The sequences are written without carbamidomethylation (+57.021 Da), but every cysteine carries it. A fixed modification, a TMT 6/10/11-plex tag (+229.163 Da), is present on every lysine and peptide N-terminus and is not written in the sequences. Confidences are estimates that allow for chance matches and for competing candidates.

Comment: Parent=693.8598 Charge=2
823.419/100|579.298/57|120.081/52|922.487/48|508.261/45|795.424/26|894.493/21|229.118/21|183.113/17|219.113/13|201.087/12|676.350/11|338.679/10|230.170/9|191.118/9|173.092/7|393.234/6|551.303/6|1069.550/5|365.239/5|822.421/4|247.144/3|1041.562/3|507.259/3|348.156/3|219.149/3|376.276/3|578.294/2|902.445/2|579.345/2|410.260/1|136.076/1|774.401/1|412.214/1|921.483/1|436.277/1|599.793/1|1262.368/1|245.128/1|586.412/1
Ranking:
1. YDAPFVFAEV - secure
Mods: only the fixed ones
Chemical formula: C65[13C]4H96N11[15N]O18
Calculated mass: 1385.7070 Da
Error: -1.4 ppm
Cleavages seen: 7 of 9
Protein: Protein-glutamine gamma-glutamyltransferase 2 (TGM2, P21980)
Position in protein: 388-397
Organism: Homo sapiens
Observed mass: 1385.705 Da
Peptide ends: one end was not made by the enzyme
Order not shown by the fragments: A8-V10
Fragment ions:
imm(F) 120.08
imm(Y) 136.08
internal-AE-CO 173.09
internal-FA-CO 191.12
internal-AE 201.09
internal-FA 219.11
internal-FV-CO 219.15
y2-H2O 229.12
whole tag 230.17
internal-PF 245.13
internal-FV 247.14
internal-FAE 348.16
a1 365.24
b1 393.23
b2 508.26
a3 551.30
b3 579.30
b4 676.35
a5 795.42
b5 823.42
a6 894.49
b6 922.49
a7 1041.56
b7 1069.55

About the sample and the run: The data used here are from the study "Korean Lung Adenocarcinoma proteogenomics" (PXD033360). Biological source: Homo sapiens. For digestion, trypsin was used. Fragmentation by HCD; spectra measured on Q Exactive.